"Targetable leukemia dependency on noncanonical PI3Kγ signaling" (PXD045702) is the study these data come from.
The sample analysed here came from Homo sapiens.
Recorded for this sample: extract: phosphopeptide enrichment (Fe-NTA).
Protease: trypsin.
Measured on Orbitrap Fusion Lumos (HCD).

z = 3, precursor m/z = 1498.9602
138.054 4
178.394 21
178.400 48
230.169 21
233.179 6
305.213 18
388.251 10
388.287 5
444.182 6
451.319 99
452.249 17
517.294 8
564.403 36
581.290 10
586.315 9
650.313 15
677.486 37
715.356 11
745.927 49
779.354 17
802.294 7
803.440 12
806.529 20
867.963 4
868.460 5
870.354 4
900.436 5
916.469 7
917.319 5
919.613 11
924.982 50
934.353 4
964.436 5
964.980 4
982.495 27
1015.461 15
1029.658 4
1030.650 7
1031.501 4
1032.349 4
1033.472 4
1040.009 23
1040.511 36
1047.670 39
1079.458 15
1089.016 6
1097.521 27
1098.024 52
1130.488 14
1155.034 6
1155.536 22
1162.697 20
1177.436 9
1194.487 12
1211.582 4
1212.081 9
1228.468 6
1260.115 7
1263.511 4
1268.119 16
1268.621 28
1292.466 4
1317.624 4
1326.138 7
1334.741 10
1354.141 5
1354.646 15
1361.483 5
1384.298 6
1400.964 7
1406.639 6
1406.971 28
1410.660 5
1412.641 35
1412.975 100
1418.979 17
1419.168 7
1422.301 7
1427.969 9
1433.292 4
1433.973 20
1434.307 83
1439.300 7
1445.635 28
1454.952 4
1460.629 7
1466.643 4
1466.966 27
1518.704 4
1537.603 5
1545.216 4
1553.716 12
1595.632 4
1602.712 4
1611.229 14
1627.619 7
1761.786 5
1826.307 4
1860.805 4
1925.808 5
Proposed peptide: (tmtpro)-M(ox)ES(ph)EGGADDS(ph)AEEGDLLDDDDNEDRGDDQLELIK(tmtpro) (very strong)
Mods: a TMTpro tag on the N-terminus, oxidation on M1, phosphorylation on S3, phosphorylation on S10 and a TMTpro tag on K34 | Chemical formula: C162[13C]14H280N42[15N]4O84P2S | Intensity explained: 54% | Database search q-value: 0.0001 | From protein: Heterogeneous nuclear ribonucleoproteins C1/C2 (HNRNPC, P07910) | Residues: 251-284 | Residues the ladder does not order: S3-G5, G6-D8, A11-E13, G14-D15, G26-D27
Marked peaks: whole tag = 305.213, internal-DRGD = 444.182, y1 = 451.319, b1 = 452.249, b2-CH4SO = 517.294, y2 = 564.403, b2 = 581.290, b3-H3PO4 = 650.313, y3 = 677.486, y10²⁺ = 745.927, b4-H3PO4 = 779.354, y11²⁺ = 803.440, y4 = 806.529, y12²⁺ = 867.963, y12²⁺ isotope = 868.460, b5-CH4SO = 870.354, y13-NH3²⁺ = 916.469, y5 = 919.613, y13²⁺ = 924.982, b5 = 934.353, b7-H3PO4 = 964.436, y14²⁺ = 982.495, y6-H2O = 1029.658, y6-NH3 = 1030.650, y15-NH3²⁺ = 1031.501, y15²⁺ = 1040.009, y15²⁺ isotope = 1040.511, y6 = 1047.670, b8-H3PO4 = 1079.458, y16-NH3²⁺ = 1089.016, y16²⁺ = 1097.521, y16²⁺ isotope = 1098.024, y17²⁺ = 1155.034, y7 = 1162.697, b8 = 1177.436, b9-H3PO4 = 1194.487, y18²⁺ = 1211.582, y18²⁺ isotope = 1212.081, b9-CH4SO = 1228.468, y19²⁺ = 1268.119, y19²⁺ isotope = 1268.621, b9 = 1292.466, y9 = 1334.741, y21²⁺ = 1354.141, y21²⁺ isotope = 1354.646, b10-H3PO4 = 1361.483, y24²⁺ = 1518.704